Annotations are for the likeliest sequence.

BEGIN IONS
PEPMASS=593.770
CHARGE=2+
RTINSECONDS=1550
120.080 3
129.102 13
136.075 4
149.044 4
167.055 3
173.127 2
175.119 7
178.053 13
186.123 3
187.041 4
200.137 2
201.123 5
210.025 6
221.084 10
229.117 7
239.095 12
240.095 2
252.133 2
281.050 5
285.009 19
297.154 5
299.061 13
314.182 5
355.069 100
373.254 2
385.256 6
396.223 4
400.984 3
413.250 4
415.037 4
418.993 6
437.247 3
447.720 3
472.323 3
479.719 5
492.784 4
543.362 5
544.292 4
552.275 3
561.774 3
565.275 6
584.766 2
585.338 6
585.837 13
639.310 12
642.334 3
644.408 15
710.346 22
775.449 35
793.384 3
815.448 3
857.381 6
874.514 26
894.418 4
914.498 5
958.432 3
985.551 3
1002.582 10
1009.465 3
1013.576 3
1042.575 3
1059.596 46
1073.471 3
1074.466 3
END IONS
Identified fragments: 710.346 y6, 639.310 y5, 175.119 y1, 229.117 b2, 857.381 y7, 479.719 y8++, 201.123 a2, 136.075 immonium Y, 793.384 y7-CH4SO, 958.432 y8, 437.247 y3, 561.774 precursor-CH4SO++, 552.275 y4, 447.720 y8-CH4SO++, 1074.466 y9 isotope, 1073.471 y9, 584.766 precursor-H2O++
Suggested sequence: LDTM(ox)ASDVYR - very likely, 90%
Modifications: oxidation on M4
Molecular formula: C49H79N13O19S
Theoretical neutral mass: 1185.5336 Da
Share of listed intensity explained: 17%
Bond coverage: 8 of 9
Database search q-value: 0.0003
Neutral mass: 1185.525 Da

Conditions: Proteolysis was carried out with trypsin. Instrument = LTQ Orbitrap Elite; fragmentation = HCD.